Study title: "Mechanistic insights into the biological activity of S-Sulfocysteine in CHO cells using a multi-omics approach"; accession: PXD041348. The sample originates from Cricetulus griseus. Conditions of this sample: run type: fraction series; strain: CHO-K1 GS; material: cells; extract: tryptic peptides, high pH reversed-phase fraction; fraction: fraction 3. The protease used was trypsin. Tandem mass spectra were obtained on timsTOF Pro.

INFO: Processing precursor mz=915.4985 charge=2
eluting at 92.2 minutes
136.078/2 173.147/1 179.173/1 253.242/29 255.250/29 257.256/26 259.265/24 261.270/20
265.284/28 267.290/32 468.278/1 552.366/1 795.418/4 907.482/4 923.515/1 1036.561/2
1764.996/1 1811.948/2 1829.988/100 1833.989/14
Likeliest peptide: (+304.21)-YYYIQQDTK(+304.21)
Confidence in the match: 70%
Other contenders: nothing close
Neutral mass: 1828.982 Da
Fragment assignments: p (1829.988); b4 (907.482); imm(Y) (136.078); b1 (468.278); y5 (923.515); y2 (552.366)